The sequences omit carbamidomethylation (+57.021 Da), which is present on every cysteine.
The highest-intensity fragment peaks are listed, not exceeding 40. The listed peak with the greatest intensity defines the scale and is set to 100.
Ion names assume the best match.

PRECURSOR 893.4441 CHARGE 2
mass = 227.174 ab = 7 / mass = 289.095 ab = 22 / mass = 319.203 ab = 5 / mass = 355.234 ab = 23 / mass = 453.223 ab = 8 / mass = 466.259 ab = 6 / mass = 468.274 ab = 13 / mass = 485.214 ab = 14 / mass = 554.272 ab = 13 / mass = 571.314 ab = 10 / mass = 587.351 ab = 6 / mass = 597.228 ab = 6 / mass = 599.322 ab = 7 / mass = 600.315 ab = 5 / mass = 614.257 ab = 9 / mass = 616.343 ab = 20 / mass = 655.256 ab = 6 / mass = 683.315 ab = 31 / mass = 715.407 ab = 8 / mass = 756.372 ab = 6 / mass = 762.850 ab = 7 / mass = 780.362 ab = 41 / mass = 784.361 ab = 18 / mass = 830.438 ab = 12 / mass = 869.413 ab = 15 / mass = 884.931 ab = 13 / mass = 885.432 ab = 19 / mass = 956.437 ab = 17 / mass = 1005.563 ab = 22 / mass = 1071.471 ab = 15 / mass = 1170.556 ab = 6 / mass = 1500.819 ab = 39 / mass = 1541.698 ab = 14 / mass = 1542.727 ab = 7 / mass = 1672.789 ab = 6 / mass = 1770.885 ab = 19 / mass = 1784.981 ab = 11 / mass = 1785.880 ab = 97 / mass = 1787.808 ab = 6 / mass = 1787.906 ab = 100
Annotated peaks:
  453.223 y3 +MFR
  554.272 y4 +T
  683.315 y5 +E
  869.413 y7 +SV
  956.437 y8 +S
  1071.471 y9 +D
  1170.556 y10 +V
  780.362 y13(2+) +QNF
  1672.789 y14 +L
  227.174 b2 +LL
  355.234 b3 +Q
  616.343 b5 +NF
  715.407 b6 +V
  830.438 b7 +D
  1541.698 y13-H2O
  599.322 b5-NH3
  884.931 parent-NH3(2+)
  1785.880 parent
  885.432 parent-NH3(2+) isotope
Sequence: LLQNFVDSSVETMFR (prob. 99%)
Formula: C79H124N20O25S; Theoretical neutral mass: 1784.8767 Da; Intensity explained: 53%; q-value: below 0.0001; Source protein: Sporulation-specific chitinase 2 (CTS2, Q06350); Residues the ladder does not order: N4-F5, S9-V10, M13-R15

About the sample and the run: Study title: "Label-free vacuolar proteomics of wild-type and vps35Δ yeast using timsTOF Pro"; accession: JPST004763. The sample was taken from Saccharomyces cerevisiae. The sample: strain: BY4741; material: isolated vacuoles; genotype: vps35 deletion; time: stationary phase. Digestion enzyme: trypsin. The peptides were measured on timsTOF Pro.